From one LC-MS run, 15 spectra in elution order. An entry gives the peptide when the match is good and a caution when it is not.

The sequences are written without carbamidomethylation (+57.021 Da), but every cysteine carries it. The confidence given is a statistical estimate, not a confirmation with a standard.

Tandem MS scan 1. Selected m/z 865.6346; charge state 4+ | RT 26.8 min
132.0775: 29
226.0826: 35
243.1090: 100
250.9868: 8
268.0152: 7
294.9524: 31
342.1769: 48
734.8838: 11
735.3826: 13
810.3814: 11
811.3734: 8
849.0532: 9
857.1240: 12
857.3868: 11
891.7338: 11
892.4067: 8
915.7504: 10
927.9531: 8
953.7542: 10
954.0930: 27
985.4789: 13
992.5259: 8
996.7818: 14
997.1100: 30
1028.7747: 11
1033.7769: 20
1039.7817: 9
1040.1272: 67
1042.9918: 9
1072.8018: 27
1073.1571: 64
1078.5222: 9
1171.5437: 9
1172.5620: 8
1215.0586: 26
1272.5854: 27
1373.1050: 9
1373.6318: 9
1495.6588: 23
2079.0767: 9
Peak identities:
b2-NH3	226.0826
b2	243.1090
b3	342.1769
y13 2+	734.8838
y13 2+ 13C	735.3826
y22 3+	810.3814
y24 3+	891.7338
y16 2+	927.9531
y26 3+	953.7542
y26 3+ 13C	954.0930
y17 2+	985.4789
y9	992.5259
y27 3+	996.7818
y27 3+ 13C	997.1100
y28 3+	1039.7817
y18 2+	1042.9918
y29 3+	1072.8018
y19 2+	1078.5222
y21 2+	1171.5437
y22 2+	1215.0586
y23 2+	1272.5854
Sequence: NQVEEDAEDSGEADDEEKPEIHKPGQNSFSK via the M+1 peak (prob. 90%)
Monoisotopic mass: 3457.5030 Da; Explained intensity: 56%; Species: Homo sapiens; Neutral mass: 3458.509 Da (M+1 peak)

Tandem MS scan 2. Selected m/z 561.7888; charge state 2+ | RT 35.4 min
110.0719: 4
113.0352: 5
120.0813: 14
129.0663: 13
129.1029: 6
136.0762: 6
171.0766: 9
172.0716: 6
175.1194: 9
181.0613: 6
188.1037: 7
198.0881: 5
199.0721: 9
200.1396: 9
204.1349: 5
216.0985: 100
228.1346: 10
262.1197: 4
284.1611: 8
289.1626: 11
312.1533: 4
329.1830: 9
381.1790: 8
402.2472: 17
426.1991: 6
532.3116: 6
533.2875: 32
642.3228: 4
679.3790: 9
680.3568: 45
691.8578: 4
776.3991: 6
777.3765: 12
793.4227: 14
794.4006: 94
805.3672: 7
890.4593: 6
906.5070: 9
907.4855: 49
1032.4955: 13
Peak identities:
Imm-F	120.0813
y1-H2O	129.1029
a2	188.1037
b2-H2O	198.0881
b2-NH3	199.0721
int(NI-CO)	200.1396
y2	204.1349
b2	216.0985
int(NI)	228.1346
int(NF)	262.1197
b3-NH3	312.1533
b3	329.1830
b4-NH3	426.1991
y5	533.2875
y6	680.3568
y7-H2O	776.3991
y7-NH3	777.3765
y7	794.4006
y8-NH3	890.4593
y8	907.4855
Sequence: TNINFSLQ(deam)GK (prob. 65%) / TNIN(deam)FSLQGK (prob. 20%)
Positional isomers that this scan does not fully resolve.
Species: Homo sapiens; Neutral mass: 1121.563 Da

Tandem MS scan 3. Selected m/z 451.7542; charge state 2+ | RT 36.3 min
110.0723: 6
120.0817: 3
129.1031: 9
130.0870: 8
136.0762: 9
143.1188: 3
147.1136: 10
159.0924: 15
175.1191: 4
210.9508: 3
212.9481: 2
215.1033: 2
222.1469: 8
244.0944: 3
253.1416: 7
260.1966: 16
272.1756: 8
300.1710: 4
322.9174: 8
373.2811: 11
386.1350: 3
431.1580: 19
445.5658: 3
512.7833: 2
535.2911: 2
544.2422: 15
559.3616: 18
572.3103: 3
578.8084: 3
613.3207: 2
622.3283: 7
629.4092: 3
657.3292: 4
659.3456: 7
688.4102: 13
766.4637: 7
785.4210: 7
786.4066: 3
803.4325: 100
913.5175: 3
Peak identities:
y1-H2O	129.1031
y1-NH3	130.0870
y1	147.1136
Imm-W	159.0924
b2	215.1033
y2	260.1966
int(WL-CO)	272.1756
int(WL)	300.1710
y3	373.2811
int(N(deam)EW)	431.1580
int(N(deam)EWL)	544.2422
y4	559.3616
y5	688.4102
y6-H2O	785.4210
y6-NH3	786.4066
y6	803.4325
Sequence: VN(deam)EWLLK (prob. 99%)
Monoisotopic mass: 901.4909 Da; Explained intensity: 71%; Species: Homo sapiens; Neutral mass: 901.494 Da

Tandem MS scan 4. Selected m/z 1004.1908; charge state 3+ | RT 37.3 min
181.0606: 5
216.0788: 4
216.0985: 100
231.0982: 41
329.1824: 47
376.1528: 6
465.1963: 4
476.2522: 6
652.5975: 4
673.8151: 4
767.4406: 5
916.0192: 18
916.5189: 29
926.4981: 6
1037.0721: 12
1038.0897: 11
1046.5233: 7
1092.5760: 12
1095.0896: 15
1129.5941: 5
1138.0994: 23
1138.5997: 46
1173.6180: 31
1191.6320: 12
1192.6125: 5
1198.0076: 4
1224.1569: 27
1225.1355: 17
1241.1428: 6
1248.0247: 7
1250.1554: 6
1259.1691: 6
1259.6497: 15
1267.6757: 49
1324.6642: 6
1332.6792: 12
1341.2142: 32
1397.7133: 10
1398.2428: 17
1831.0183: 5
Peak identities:
b2	216.0985
b3	329.1824
b4	476.2522
y13 2+	767.4406
y16 2+	916.0192
y16 2+ 13C	916.5189
y18 2+	1037.0721
y9	1092.5760
y20-NH3 2+	1129.5941
y20 2+	1138.0994
y20 2+ 13C	1138.5997
y21 2+	1173.6180
y10	1191.6320
y22 2+	1224.1569
y23-NH3 2+	1259.1691
y23 2+	1267.6757
y24-NH3 2+	1332.6792
y24 2+	1341.2142
y25 2+	1397.7133
y16	1831.0183
Sequence: SQIFSTASDNQPTVTIKVYEGERPLTK via the M+1 peak (prob. 90%)
Monoisotopic mass: 3008.5455 Da; Explained intensity: 72%; Species: Homo sapiens; Neutral mass: 3009.551 Da (M+1 peak)

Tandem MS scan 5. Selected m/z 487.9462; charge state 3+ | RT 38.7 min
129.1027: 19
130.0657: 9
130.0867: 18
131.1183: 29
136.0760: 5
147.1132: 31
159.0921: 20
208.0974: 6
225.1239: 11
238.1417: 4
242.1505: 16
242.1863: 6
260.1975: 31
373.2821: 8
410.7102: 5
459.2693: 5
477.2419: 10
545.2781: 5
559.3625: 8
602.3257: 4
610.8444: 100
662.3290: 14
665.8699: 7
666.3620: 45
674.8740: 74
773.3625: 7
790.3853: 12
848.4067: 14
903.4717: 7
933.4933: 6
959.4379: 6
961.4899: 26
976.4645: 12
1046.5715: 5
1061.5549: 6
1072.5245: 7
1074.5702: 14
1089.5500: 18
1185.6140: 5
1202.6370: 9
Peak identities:
y1-H2O	129.1027
y1-NH3	130.0867
Imm-Y	136.0760
y1	147.1132
Imm-W	159.0921
b2-NH3	225.1239
b2	242.1505
y2-H2O	242.1863
y2	260.1975
y3	373.2821
b8 2+	545.2781
y4	559.3625
y9-NH3 2+	602.3257
y9 2+	610.8444
y10-H2O 2+	665.8699
y10-NH3 2+	666.3620
y10 2+	674.8740
b7	903.4717
a8	1061.5549
b8-NH3	1072.5245
b8	1089.5500
b9-NH3	1185.6140
b9	1202.6370
Sequence: LQYRVNEWLLK (prob. 99%)
Monoisotopic mass: 1460.8140 Da; Explained intensity: 72%; Species: Homo sapiens; Neutral mass: 1460.817 Da

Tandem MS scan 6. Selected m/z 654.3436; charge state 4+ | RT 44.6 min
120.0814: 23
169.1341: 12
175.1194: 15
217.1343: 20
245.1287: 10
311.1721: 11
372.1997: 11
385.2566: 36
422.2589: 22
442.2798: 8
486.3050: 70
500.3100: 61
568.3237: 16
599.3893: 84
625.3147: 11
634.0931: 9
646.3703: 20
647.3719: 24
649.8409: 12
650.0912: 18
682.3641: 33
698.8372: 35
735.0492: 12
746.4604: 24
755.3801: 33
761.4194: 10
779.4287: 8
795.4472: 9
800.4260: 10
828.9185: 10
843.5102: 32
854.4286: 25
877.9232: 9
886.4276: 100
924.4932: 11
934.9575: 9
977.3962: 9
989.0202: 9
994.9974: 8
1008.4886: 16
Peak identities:
Imm-F	120.0814
y1	175.1194
int(PF-CO)	217.1343
int(PF)	245.1287
int(PVN)	311.1721
b3	372.1997
y3	385.2566
y7 2+	422.2589
y4	486.3050
b5	568.3237
y5	599.3893
b11 2+	625.3147
p-H2O 4+	649.8409
p-NH3 4+	650.0912
b6	682.3641
b12 2+	698.8372
y6	746.4604
b13 2+	755.3801
b7	795.4472
b14 2+	828.9185
y7	843.5102
b15 2+	886.4276
b8	924.4932
b16 2+	934.9575
b17 2+	1008.4886
Sequence: RQSPVNIETSHM(ox)IFDPFLTPLR (prob. 99%)
Monoisotopic mass: 2613.3373 Da; Explained intensity: 74%; Species: Homo sapiens; Neutral mass: 2613.345 Da

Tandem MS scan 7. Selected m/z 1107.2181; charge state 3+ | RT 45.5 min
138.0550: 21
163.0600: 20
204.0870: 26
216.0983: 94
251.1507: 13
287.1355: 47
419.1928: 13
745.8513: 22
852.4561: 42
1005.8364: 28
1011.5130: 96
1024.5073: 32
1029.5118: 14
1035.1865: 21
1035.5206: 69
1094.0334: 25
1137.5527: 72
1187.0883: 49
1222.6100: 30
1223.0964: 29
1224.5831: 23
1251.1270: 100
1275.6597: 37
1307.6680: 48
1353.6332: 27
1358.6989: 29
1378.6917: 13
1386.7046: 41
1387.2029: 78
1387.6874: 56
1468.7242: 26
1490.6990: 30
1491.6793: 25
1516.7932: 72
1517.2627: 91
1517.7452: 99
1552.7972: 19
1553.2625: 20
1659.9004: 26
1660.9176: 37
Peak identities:
b2	216.0983
int(LH)	251.1507
b3	287.1355
int(PYGT)	419.1928
y14 2+	745.8513
y8	852.4561
y10	1024.5073
y31 3+	1035.1865
y31 3+ 13C	1035.5206
y21 2+	1094.0334
y22 2+	1137.5527
y23 2+	1187.0883
y24 2+	1222.6100
y12	1224.5831
y25 2+	1251.1270
y26 2+	1307.6680
y13	1353.6332
y28 2+	1386.7046
y28 2+ 13C	1387.2029
y14	1490.6990
Sequence: SQAPYGTLGAVSGGEQVLLHEEAGDSGFVSLSR via the M+1 peak (prob. 90%)
Monoisotopic mass: 3317.6164 Da; Explained intensity: 53%; Species: Homo sapiens; Neutral mass: 3318.632 Da (M+1 peak)

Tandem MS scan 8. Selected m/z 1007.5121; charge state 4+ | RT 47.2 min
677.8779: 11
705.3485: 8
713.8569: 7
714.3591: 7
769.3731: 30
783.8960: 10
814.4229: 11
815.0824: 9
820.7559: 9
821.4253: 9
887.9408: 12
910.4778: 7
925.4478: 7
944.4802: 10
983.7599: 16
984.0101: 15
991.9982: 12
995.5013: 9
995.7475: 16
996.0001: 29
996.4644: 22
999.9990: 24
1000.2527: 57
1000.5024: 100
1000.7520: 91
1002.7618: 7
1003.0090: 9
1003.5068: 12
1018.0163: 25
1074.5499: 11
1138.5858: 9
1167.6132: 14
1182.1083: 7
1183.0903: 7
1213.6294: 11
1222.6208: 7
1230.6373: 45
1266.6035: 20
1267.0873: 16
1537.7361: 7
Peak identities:
y11 2+	677.8779
y21 3+	820.7559
y15 2+	887.9408
y16 2+	944.4802
p-H2O 4+	1003.0090
y17 2+	1018.0163
y18 2+	1074.5499
y19 2+	1138.5858
y20 2+	1182.1083
y21 2+	1230.6373
Sequence: MQMHSLRLLSQNQPSQIFLSMSDNFRPVQPLNNR (prob. 60%)
Neutral mass: 4026.019 Da

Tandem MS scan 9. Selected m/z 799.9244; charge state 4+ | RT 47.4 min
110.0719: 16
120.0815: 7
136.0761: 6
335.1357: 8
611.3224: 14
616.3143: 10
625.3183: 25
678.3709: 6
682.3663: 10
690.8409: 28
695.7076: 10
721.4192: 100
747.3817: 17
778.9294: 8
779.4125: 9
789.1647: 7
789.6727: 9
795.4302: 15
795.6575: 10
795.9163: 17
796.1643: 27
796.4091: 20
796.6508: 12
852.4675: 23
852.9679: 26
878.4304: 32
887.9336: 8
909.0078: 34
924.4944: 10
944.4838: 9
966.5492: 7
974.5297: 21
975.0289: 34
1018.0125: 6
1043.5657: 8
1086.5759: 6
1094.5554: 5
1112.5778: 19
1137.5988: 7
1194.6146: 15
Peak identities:
Imm-H	110.0719
Imm-F	120.0815
b11-H2O 2+	616.3143
b11 2+	625.3183
b6	682.3663
b12 2+	690.8409
y18 3+	695.7076
y13 2+	721.4192
b13 2+	747.3817
y14 2+	778.9294
p-H2O 4+	795.4302
y15 2+	852.4675
y15 2+ 13C	852.9679
b15 2+	878.4304
y16 2+	909.0078
b8	924.4944
y9-NH3	966.5492
y17 2+	974.5297
y17 2+ 13C	975.0289
y19 2+	1086.5759
b10-H2O	1094.5554
b10	1112.5778
Sequence: RQSPVNIETSHMIFDPFLTPLRINTGGR (prob. 90%)
Monoisotopic mass: 3195.6611 Da; Explained intensity: 70%; Species: Homo sapiens; Neutral mass: 3195.668 Da

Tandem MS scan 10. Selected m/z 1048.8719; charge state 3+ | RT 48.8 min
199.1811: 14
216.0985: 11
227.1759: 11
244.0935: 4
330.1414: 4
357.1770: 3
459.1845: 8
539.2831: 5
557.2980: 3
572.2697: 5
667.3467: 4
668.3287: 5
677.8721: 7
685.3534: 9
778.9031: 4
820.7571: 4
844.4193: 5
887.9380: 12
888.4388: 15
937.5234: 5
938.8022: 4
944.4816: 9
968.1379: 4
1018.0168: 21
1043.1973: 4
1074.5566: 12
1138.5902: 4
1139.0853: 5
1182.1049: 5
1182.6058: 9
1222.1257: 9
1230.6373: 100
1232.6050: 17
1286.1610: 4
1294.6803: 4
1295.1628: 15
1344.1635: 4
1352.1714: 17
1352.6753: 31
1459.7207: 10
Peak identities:
a2	199.1811
int(SQ)	216.0985
b2	227.1759
int(QN(deam))	244.0935
int(SQN(deam)Q)	459.1845
b5-H2O	539.2831
b5	557.2980
b6-H2O	667.3467
b6-NH3	668.3287
y11 2+	677.8721
b6	685.3534
y13 2+	778.9031
y14 2+	844.4193
y15 2+	887.9380
y15 2+ 13C	888.4388
y8	937.5234
y16 2+	944.4816
y17 2+	1018.0168
p-NH3 3+	1043.1973
y18 2+	1074.5566
y19 2+	1138.5902
y19 2+ 13C	1139.0853
y20 2+	1182.1049
y20 2+ 13C	1182.6058
y21-NH3 2+	1222.1257
y21 2+	1230.6373
y23 2+	1352.1714
y23 2+ 13C	1352.6753
y25 2+	1459.7207
Sequence: LLSQN(deam)QPSQIFLSMSDNFRPVQPLNNR (prob. 50%) / LLSQNQ(deam)PSQIFLSMSDNFRPVQPLNNR (prob. 45%)
Positional isomers that this scan does not fully resolve.
Species: Homo sapiens; Neutral mass: 3143.594 Da

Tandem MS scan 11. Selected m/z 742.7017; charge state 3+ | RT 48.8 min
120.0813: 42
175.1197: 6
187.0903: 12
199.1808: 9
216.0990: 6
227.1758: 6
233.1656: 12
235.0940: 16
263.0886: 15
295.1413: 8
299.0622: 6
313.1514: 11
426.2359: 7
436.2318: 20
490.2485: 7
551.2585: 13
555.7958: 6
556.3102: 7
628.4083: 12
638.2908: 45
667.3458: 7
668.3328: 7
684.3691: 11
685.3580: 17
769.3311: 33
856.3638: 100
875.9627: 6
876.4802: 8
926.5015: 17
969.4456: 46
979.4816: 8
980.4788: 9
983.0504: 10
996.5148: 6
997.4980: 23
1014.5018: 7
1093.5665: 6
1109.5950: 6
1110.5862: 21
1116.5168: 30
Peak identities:
Imm-F	120.0813
y1	175.1197
a2	199.1808
int(SQ)	216.0990
b2	227.1758
int(PSQ-H2O)	295.1413
int(PSQ)	313.1514
int(PSQI)	426.2359
y3	436.2318
y4	551.2585
b5	556.3102
y5	638.2908
b6-H2O	667.3458
b6-NH3	668.3328
b6	685.3580
y6	769.3311
y7	856.3638
y8	969.4456
b9-H2O	979.4816
b9-NH3	980.4788
b9	997.4980
b10	1110.5862
y9	1116.5168
Sequence: LLSQNQ(deam)PSQIFLSMSDNFR (prob. 70%) / LLSQNQPSQ(deam)IFLSMSDNFR (prob. 20%)
Positional isomers that this scan does not fully resolve.
Species: Homo sapiens; Neutral mass: 2225.083 Da

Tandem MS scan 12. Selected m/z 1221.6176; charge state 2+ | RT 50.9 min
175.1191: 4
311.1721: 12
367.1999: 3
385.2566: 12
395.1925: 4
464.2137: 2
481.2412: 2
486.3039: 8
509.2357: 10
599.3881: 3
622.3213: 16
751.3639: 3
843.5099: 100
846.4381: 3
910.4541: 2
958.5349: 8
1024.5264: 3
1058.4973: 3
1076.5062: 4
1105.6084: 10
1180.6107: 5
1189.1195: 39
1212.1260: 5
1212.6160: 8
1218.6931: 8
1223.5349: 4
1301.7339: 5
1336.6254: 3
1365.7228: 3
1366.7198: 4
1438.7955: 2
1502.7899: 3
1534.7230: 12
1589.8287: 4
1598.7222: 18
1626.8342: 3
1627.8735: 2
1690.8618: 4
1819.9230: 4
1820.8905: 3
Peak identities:
y1	175.1191
int(PVN)	311.1721
y3	385.2566
b4-NH3	395.1925
y4	486.3039
b5-NH3	509.2357
y5	599.3881
b6-NH3	622.3213
b7-NH3	751.3639
y7	843.5099
y8	958.5349
b10-NH3	1076.5062
y9	1105.6084
p-H2O 2+	1212.6160
y10	1218.6931
Sequence: QSPVNIETSHMIFDPFLTPLR (prob. 90%)
Monoisotopic mass: 2441.2413 Da; Explained intensity: 59%; Species: Homo sapiens; Neutral mass: 2441.221 Da

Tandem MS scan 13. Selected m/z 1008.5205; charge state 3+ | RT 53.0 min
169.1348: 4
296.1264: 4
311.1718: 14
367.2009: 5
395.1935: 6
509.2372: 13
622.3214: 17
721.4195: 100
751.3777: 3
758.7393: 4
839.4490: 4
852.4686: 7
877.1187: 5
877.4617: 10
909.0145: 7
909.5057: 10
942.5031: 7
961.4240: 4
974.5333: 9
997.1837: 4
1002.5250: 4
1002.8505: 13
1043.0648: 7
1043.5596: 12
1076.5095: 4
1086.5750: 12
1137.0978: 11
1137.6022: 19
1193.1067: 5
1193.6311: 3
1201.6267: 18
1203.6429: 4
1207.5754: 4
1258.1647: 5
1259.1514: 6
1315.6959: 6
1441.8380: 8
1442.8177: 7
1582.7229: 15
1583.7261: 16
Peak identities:
b3	296.1264
int(PVN)	311.1718
a4	367.2009
b4	395.1935
b5	509.2372
b6	622.3214
y13 2+	721.4195
y15 2+	852.4686
y16 2+	909.0145
y25 3+	942.5031
y17 2+	974.5333
p-H2O 3+	1002.5250
p-NH3 3+	1002.8505
y18 2+	1043.0648
y18 2+ 13C	1043.5596
b10	1076.5095
y19 2+	1086.5750
y20 2+	1137.0978
y20 2+ 13C	1137.6022
y21-NH3 2+	1193.1067
y21 2+	1201.6267
y22 2+	1258.1647
y13	1441.8380
b14	1582.7229
b14 13C	1583.7261
Sequence: (pyro)-QSPVNIETSHMIFDPFLTPLRINTGGR (prob. 90%)
Monoisotopic mass: 3022.5335 Da; Explained intensity: 81%; Species: Homo sapiens; Neutral mass: 3022.540 Da

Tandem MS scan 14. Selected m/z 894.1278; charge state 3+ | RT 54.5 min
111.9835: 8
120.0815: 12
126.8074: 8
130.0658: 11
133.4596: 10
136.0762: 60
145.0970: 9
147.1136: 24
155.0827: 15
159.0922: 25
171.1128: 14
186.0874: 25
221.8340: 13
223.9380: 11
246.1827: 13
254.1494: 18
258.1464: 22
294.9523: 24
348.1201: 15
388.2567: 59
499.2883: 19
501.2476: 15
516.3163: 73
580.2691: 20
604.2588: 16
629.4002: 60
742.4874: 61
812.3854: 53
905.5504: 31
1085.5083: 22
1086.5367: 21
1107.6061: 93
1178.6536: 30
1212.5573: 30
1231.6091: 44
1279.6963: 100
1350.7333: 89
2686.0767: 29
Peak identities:
Imm-Y	136.0762
y1	147.1136
Imm-W	159.0922
int(AV)	171.1128
b2	186.0874
y2-NH3	258.1464
y3	388.2567
y4-NH3	499.2883
y4	516.3163
y5	629.4002
y6	742.4874
b8-NH3	812.3854
y7	905.5504
y9	1107.6061
y10	1178.6536
b12-H2O	1212.5573
y11	1279.6963
y12	1350.7333
Sequence: ANTNSLEVSWGAVATADSYLLQLQK via the M+1 peak (prob. 90%)
Monoisotopic mass: 2678.3552 Da; Explained intensity: 72%; Species: Homo sapiens; Neutral mass: 2679.362 Da (M+1 peak)

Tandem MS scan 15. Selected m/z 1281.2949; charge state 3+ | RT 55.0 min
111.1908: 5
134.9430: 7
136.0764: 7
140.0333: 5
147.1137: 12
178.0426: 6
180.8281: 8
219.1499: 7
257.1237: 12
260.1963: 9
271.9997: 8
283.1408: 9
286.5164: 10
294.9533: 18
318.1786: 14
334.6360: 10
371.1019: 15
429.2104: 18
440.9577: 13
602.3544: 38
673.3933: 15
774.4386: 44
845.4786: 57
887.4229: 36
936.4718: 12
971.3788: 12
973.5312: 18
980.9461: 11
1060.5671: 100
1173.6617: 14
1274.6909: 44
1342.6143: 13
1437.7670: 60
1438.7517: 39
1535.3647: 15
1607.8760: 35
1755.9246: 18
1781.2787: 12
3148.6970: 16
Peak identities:
Imm-Y	136.0764
y1	147.1137
int(QQ)	257.1237
y2	260.1963
b3-H2O	283.1408
b4	429.2104
y6	602.3544
y7	673.3933
y8	774.4386
y9	845.4786
b8	887.4229
y10	973.5312
y11	1060.5671
y12	1173.6617
y13	1274.6909
y14	1437.7670
y16	1607.8760
Sequence: ATQQPFDVSAFNASYSDSGLFGIYTISQATAAGDVIK via the M+1 peak (prob. 90%)
Monoisotopic mass: 3839.8530 Da; Explained intensity: 66%; Species: Homo sapiens; Neutral mass: 3840.863 Da (M+1 peak)

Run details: Sample organism: Homo sapiens. Proteolysis: trypsin. Fragmentation mode: HCD.